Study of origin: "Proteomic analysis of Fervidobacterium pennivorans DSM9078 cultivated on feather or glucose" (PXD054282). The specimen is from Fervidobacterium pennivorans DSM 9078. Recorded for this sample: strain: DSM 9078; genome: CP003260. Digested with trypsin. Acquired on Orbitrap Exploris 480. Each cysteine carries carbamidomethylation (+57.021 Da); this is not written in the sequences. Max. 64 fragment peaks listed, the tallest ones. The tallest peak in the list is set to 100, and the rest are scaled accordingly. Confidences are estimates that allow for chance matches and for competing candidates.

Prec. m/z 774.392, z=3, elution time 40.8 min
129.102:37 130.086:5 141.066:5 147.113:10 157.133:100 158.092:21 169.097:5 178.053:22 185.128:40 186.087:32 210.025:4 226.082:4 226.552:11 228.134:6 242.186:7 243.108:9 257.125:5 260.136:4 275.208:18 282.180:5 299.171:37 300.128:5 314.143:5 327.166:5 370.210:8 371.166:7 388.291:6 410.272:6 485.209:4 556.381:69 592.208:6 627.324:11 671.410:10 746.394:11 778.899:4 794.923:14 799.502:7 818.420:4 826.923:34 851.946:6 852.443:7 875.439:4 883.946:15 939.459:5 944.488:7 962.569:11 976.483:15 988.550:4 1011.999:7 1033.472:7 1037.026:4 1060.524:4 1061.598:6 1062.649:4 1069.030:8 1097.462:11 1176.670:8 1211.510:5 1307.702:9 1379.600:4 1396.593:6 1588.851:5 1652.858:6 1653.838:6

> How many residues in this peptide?
Its length is 21 residues.

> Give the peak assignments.
m/z 129.102: y1-H2O
m/z 130.086: y1-NH3
m/z 147.113: y1
m/z 157.133: a2
m/z 158.092: internal-NA-CO
m/z 169.097: internal-PA
m/z 185.128: b2
m/z 186.087: internal-NA
m/z 228.134: internal-IN
m/z 242.186: internal-LK
m/z 243.108: internal-QN
m/z 257.125: internal-AGQ
m/z 275.208: y2
m/z 282.180: internal-PAL
m/z 299.171: b3
m/z 300.128: internal-GQN
m/z 370.210: b4
m/z 371.166: internal-NAGQ
m/z 388.291: y3
m/z 556.381: y5
m/z 592.208: internal-PTM(ox)MD
m/z 671.410: y6
m/z 794.923: y14-CH4SO²⁺
m/z 799.502: y7
m/z 826.923: y14²⁺
m/z 851.946: y15-CH4SO²⁺
m/z 852.443: y15-CH4SO²⁺ M+1
m/z 875.439: y15-NH3²⁺
m/z 883.946: y15²⁺
m/z 939.459: y16-NH3²⁺
m/z 944.488: y17-CH4SO²⁺
m/z 962.569: y8
m/z 976.483: y17²⁺
m/z 1011.999: y18²⁺
m/z 1037.026: y19-CH4SO²⁺
m/z 1069.030: y19²⁺
m/z 1176.670: y10
m/z 1307.702: y11

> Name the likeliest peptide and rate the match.
AINAGQNPTM(ox)MDVYKDPALKK
Assignment confidence: probable
Not ruled out: AINAGQNPTMM(ox)DVYKDPALKK (unlikely)